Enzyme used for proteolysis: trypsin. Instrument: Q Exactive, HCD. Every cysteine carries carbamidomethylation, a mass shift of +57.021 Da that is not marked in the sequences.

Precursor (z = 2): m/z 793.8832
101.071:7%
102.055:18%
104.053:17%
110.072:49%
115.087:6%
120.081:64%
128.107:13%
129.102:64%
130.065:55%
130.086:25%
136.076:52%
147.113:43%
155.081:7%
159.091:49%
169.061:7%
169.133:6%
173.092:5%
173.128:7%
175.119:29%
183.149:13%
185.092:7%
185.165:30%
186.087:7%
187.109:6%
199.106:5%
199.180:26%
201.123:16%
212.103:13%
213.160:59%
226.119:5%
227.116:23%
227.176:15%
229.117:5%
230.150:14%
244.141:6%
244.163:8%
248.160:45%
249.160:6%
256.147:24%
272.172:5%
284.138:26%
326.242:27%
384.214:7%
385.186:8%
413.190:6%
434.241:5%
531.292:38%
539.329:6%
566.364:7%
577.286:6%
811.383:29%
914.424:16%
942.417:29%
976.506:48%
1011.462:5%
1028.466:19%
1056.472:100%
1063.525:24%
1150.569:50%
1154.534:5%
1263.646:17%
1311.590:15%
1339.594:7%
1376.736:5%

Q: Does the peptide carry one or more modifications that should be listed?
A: No modification to report.

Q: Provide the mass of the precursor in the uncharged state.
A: Computed: 1585.752 Da. Method: (m/z − 1.00728) × 2.

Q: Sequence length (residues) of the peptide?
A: Peptide length = 12 residues.

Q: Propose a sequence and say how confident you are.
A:
#1 SRWFSFMNPWTK (99%)

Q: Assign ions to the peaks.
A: b8 (1056.472), immonium F (120.081), y1-H2O (129.102), immonium W (159.091), y2 (248.160), y1 (147.113), y4 (531.292), b6 (811.383), b7 (942.417), y1-NH3 (130.086), b2-NH3 (227.116), immonium M (104.053), y2-H2O (230.150), internal-PWT (385.186), b10 (1339.594), b4 (577.286), b3-NH3 (413.190), b2 (244.141), y3 (434.241)

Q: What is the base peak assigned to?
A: The m/z 1056.472 peak is b8, meaning the first 8 residues (SRWFSFMN), charge 1+.

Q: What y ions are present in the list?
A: y1, y2, y3 and y4.